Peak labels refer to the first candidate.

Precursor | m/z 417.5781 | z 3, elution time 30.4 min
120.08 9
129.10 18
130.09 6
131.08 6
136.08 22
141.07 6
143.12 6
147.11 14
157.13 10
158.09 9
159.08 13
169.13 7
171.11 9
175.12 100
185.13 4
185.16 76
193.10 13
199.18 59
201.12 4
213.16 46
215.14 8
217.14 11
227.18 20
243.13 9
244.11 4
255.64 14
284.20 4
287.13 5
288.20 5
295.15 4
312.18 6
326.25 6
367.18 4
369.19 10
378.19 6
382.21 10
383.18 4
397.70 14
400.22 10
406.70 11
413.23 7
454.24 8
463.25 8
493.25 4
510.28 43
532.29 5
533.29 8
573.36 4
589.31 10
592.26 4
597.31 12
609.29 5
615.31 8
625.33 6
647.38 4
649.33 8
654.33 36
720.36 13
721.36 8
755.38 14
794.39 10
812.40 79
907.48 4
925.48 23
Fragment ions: {"175.12": "y1", "812.40": "y8", "185.16": "a2", "199.18": "int. LI-CO", "213.16": "b2", "510.28": "y4", "654.33": "y6", "925.48": "y9", "227.18": "int. LI", "397.70": "y8-H2O²⁺", "255.64": "y4²⁺", "755.38": "y7", "159.08": "int. GT", "597.31": "y5", "406.70": "y8²⁺", "369.19": "y7-H2O²⁺", "794.39": "y8-H2O", "158.09": "y1-NH3", "171.11": "int. LG", "454.24": "y9-H2O²⁺", "463.25": "y9²⁺", "413.23": "y3", "378.19": "y7²⁺", "141.07": "int. GT-H2O", "131.08": "int. GT-CO", "143.12": "int. LG-CO", "326.25": "b3", "312.18": "y2", "295.15": "y2-NH3", "493.25": "y4-NH3", "284.20": "int. ILG"}
Call: VLILGTGSPTHR, firm
PTMs: none
Molecular formula: C55H95N17O16
Calculated monoisotopic mass: 1249.7143 Da
Share of listed intensity explained: 72%
Cleavages seen: 10 of 11
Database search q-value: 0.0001
Stretches of unproven order: V1-L2

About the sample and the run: The sample: organism: Metallosphaera javensis; material: whole cells; treatment: none (host monoculture). The digest was prepared with trypsin. Fragmentation by HCD; spectra measured on Orbitrap Exploris 480.